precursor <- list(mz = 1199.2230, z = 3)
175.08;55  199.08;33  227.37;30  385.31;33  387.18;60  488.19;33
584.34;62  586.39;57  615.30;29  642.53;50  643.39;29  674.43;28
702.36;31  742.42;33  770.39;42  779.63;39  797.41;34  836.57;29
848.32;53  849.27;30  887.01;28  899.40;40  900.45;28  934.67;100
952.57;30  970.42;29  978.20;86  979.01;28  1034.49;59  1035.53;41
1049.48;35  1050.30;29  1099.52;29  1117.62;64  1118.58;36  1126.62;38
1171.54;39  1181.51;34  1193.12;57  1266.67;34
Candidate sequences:
* EFLGHWEAM[+15.9949]PEPTVSPVN[+0.9840]ASDIHWSSSSLPDR | 50%
* EFLGHWEAM[+15.9949]PEPTVSPVNASDIHWSSSSLPDR as its M+1 isotope | 30%
* other | 20%
Assignments (first sequence):
  175.08 y1
  387.18 y3
  584.34 b5
  586.39 y10++
  674.43 y6
  770.39 b6
  848.32 y8
  849.27 y8 iso1
  899.40 b7
  900.45 b7 iso1
  952.57 b8-H2O
  970.42 b8
  1034.49 y9
  1035.53 y9 iso1
  1117.62 b9
  1118.58 b9 iso1
  1171.54 y10
  1193.12 prec-H2O+++

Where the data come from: Conditions of this sample: run type: standard; material: synthetic tryptic peptide pool. Instrument = Orbitrap Fusion ETD; fragmentation = HCD. The fragment scans are low resolution (about ±0.5 m/z). These are synthetic peptides, not a digest.